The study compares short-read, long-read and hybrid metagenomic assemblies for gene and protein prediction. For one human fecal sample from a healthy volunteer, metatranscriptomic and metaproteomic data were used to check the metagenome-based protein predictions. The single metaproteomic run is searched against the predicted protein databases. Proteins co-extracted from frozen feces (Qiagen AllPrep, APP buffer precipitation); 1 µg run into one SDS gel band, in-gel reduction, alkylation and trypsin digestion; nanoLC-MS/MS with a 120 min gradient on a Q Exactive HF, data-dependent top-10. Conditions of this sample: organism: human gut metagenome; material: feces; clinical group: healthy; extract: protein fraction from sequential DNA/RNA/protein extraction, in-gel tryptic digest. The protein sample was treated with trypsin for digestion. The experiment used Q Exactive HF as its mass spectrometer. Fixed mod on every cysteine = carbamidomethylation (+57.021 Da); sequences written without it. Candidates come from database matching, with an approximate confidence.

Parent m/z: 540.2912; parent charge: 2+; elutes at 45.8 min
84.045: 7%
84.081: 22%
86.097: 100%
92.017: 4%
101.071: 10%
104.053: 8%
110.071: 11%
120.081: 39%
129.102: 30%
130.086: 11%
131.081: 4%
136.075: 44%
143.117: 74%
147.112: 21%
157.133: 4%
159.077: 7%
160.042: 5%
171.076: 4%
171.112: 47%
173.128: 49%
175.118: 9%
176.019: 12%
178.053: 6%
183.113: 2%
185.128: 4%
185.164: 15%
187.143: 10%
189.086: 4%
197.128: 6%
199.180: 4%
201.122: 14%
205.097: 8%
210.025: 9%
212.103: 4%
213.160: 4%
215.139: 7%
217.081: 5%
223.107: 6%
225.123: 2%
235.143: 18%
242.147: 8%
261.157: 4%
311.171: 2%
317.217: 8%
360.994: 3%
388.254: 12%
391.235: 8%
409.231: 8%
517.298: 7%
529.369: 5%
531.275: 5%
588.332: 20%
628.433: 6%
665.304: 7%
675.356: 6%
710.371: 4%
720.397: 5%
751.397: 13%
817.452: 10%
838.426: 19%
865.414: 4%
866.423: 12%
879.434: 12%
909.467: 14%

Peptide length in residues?
Residue count: 11.

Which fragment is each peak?
imm. E-H2O 84.045, imm. K-NH3 84.081, imm. L/I 86.097, y1-H2O 129.102, y1-NH3 130.086, internal AS-CO 131.081, imm. Y 136.075, a2 143.117, y1 147.112, internal LA-CO 157.133, internal AS 159.077, b2 171.112, internal LA 185.128, b3 242.147, b4-H2O 311.171, y3 317.217, y4 388.254, y5 517.298, y6 588.332, y7 751.397, y8 838.426, y9 909.467

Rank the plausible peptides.
GLASYAEAGIK - 0.99

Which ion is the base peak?
At m/z 86.097: imm. L/I, corresponding to the immonium ion of leucine or isoleucine.

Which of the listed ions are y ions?
y1, y3, y4, y5, y6, y7, y8 and y9.

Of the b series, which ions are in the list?
b2 and b3.

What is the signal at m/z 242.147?
What appears at m/z 242.147 is b3, namely the first 3 residues (GLA), charge 1+.